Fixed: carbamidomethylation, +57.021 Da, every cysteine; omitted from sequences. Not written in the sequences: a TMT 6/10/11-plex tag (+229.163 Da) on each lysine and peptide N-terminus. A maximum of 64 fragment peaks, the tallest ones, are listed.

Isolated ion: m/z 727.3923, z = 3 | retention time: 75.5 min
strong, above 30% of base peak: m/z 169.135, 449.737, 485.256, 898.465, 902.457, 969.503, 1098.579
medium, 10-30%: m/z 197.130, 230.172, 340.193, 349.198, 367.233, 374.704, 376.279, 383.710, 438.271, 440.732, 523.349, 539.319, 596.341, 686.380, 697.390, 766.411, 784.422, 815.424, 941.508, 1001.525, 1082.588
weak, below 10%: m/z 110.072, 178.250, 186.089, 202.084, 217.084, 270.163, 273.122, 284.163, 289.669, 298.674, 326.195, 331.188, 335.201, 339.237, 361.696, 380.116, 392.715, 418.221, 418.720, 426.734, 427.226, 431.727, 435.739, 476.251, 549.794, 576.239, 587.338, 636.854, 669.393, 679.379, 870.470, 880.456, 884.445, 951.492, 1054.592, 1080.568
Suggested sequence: HATGTSNAIPVSEM[+31.9898]FK
Confidence: very likely, 90%
Could also be: none close
PTMs: dioxidation on M14 | Monoisotopic mass: 2179.1349 Da | Bonds covered: 15 of 15 | From protein: ABC transporter substrate-binding protein (Dhaf_1947, B8FR72) | Location: 141-156 | Species: Desulfitobacterium hafniense | Neutral mass: 2179.155 Da
Marked peaks: {"y1": 376.279, "y2": 523.349, "y3": 686.380, "y4": 815.424, "y5": 902.457, "y6": 1001.525, "y7": 1098.579, "y7++": 549.794, "b1": 367.233, "b2": 438.271, "b3": 539.319, "b3++": 270.163, "b4": 596.341, "b4++": 298.674, "b5": 697.390, "b5++": 349.198, "b6": 784.422, "b6++": 392.715, "b7": 898.465, "b7++": 449.737, "b8": 969.503, "b8++": 485.256, "b9": 1082.588, "y5-H2O": 884.445, "y7-H2O": 1080.568, "b4-H2O++": 289.669, "b5-H2O": 679.379, "b5-H2O++": 340.193, "b6-H2O": 766.411, "b6-H2O++": 383.710, "b7-H2O": 880.456, "b7-H2O++": 440.732, "b8-H2O": 951.492, "b8-H2O++": 476.251, "a1": 339.237, "a5": 669.393, "a7": 870.470, "a8": 941.508, "a9": 1054.592, "internal-PV-CO": 169.135, "internal-NA": 186.089, "internal-PV": 197.130, "internal-SN": 202.084, "internal-SE": 217.084, "internal-SNA": 273.122, "internal-PVS": 284.163, "internal-SEM[+31.9898]": 380.116, "internal-PVSEM[+31.9898]": 576.239, "H immonium": 110.072, "cleaved tag": 230.172}

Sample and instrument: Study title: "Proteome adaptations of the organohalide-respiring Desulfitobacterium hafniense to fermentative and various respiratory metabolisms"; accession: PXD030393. The sample was obtained from Desulfitobacterium hafniense DCB-2. Recorded for this sample: strain: DCB-2; material: cells; extract: OFF-Gel peptide fraction; fraction: 09. The peptides come from proteins digested with trypsin. Data were collected with HCD fragmentation on Orbitrap Fusion Lumos.